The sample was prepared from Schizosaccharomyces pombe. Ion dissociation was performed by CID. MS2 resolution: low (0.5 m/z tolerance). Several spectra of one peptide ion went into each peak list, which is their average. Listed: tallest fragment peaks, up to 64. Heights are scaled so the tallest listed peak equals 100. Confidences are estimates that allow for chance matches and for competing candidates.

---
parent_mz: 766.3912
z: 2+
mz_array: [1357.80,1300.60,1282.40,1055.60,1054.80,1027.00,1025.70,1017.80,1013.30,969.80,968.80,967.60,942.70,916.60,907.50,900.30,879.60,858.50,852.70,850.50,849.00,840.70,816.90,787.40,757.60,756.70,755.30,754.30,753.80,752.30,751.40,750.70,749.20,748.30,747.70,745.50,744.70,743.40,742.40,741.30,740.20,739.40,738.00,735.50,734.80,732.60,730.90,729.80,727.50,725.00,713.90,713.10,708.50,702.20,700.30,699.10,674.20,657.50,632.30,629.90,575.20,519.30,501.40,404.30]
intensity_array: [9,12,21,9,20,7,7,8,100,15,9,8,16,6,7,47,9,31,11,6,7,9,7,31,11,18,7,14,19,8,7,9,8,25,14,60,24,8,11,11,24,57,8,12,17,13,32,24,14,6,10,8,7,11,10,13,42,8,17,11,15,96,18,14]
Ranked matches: {"Q[-17.0265]NSFDVILIDTAGR": 0.99}
Modified residues: cyclisation to pyroglutamate on Q1
Formula: C67H106N18O23
Matched intensity: 42%
Cleavages seen: 8 of 13
From protein: Signal recognition particle receptor subunit alpha homolog (srp101, O43032)
Location: 428-441
Species: Schizosaccharomyces pombe
Stretches of unproven order: Q1-D5, T11-A12
Annotation: 1013.30: b9, 519.30: y5, 745.50: y7, 900.30: b8, 674.20: b6, 858.50: y8, 787.40: b7, 632.30: y6, 575.20: b5, 727.50: y7-H2O, 404.30: y4, 1300.60: b12, 1357.80: b13